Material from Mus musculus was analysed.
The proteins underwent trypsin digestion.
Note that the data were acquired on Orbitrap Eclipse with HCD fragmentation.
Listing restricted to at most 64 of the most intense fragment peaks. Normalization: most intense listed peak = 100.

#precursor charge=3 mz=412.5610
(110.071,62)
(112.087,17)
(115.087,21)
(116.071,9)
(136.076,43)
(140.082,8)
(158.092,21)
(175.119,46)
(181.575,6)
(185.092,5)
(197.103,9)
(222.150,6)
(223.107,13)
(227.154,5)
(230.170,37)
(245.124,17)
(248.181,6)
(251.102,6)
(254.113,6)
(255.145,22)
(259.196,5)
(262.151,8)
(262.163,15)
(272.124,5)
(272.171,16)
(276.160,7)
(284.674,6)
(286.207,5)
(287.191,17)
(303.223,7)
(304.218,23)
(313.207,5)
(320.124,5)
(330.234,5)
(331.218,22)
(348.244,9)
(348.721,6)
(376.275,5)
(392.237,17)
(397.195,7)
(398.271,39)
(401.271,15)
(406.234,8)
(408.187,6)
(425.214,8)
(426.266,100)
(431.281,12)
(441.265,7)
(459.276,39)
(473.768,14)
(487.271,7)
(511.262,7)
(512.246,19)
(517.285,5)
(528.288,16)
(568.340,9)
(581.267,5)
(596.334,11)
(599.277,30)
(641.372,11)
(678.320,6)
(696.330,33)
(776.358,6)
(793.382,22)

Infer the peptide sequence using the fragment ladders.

Precursor: m/z 412.5610; charge: 3+; neutral mass: 1234.661 Da.

y-ion series, C-terminus onward, starting at 19.018 (water plus a proton):
y1 175.119: +156.101 = R
y2 262.151: +87.032 = S
y3 425.214: +163.063 = Y
y4 512.246: +87.032 = S
y5 599.277: +87.031 = S
y6 696.330: +97.053 = P
y7 793.382: +97.052 = P
From: last y ion; to: whole peptide (MH+); difference: 442.29 = possibly G + R, or N + V, after taking off the terminal +229.16 (order not shown)

From these steps alone: (442.29 Da)PPSSYSR.

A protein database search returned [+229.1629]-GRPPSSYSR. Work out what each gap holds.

The gap of 442.29 is [+229.1629]-GR, calculated 442.286.
Whole peptide: calculated 1234.662 Da, measured 1234.661.

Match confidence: 0.99
Assigned peaks: 112.09 = immonium R-NH3 | 136.08 = immonium Y | 158.09 = y1-NH3 | 175.12 = y1 | 185.09 = int PS | 222.15 = b2++ | 223.11 = int SY-CO | 230.17 = cleaved tag | 245.12 = y2-NH3 | 251.10 = int SY | 254.11 = int PSS-H2O | 259.20 = a1 | 262.15 = y2 | 262.16 = b3-NH3++ | 272.12 = int PSS | 287.19 = b1 | 397.20 = y7++ | 406.23 = b6++ | 408.19 = y3-NH3 | 425.21 = y3 | 426.27 = b2-NH3 | 512.25 = y4 | 581.27 = y5-H2O | 599.28 = y5 | 678.32 = y6-H2O | 696.33 = y6 | 776.36 = y7-NH3 | 793.38 = y7